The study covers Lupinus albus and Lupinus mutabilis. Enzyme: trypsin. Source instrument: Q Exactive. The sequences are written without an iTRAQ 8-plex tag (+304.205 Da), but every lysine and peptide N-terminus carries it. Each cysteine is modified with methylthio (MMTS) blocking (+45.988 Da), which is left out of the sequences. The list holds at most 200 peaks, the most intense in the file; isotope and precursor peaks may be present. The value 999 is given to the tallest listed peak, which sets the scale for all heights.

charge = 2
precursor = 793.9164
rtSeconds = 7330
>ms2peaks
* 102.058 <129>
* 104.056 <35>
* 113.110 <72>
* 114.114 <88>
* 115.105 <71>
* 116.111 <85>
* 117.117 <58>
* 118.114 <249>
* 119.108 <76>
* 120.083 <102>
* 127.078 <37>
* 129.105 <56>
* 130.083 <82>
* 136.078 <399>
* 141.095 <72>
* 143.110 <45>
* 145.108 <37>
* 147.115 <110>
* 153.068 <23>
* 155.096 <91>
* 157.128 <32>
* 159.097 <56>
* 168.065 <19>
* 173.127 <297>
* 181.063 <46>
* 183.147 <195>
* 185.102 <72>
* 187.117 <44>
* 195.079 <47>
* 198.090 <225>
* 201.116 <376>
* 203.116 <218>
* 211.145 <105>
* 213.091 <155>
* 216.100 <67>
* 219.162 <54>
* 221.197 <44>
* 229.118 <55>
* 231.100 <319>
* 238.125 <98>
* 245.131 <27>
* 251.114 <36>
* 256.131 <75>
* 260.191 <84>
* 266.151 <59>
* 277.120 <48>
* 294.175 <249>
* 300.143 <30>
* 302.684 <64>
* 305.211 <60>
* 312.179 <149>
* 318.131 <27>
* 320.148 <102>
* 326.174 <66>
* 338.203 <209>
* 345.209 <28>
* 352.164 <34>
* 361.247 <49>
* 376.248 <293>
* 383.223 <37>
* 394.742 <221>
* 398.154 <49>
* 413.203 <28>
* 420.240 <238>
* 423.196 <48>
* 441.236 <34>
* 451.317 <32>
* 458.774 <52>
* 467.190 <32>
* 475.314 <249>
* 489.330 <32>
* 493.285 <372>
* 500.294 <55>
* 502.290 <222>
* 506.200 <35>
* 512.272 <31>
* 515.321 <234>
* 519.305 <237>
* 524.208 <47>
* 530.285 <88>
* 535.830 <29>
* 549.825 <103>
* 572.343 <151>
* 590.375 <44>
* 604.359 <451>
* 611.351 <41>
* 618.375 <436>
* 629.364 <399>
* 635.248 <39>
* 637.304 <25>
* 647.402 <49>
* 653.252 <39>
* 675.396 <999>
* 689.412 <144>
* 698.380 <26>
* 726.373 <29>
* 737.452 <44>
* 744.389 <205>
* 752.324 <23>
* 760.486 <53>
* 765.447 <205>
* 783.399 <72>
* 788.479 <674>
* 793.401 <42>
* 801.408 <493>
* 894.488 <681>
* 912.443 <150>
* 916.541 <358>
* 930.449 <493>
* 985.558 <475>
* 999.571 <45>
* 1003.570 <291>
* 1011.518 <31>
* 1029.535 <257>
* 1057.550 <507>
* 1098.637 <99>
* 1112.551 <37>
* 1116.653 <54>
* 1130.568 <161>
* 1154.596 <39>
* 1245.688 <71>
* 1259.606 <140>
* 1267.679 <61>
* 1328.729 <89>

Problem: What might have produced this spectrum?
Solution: DVVFEYPITEA, secure

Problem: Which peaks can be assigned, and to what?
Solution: 113.110 [reporter ion], 114.114 [reporter ion], 115.105 [reporter ion], 116.111 [reporter ion], 117.117 [reporter ion], 118.114 [reporter ion], 119.108 [reporter ion], 136.078 [Y immonium], 305.211 [cleaved tag], 320.148 [y3], 420.240 [b1], 512.272 [y5-H2O], 519.305 [b2], 530.285 [y5], 590.375 [a3], 618.375 [b3], 737.452 [a4], 765.447 [b4], 894.488 [b5], 1057.550 [b6], 1154.596 [b7], 1267.679 [b8]

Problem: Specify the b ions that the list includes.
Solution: b1, b2, b3, b4, b5, b6, b7 and b8.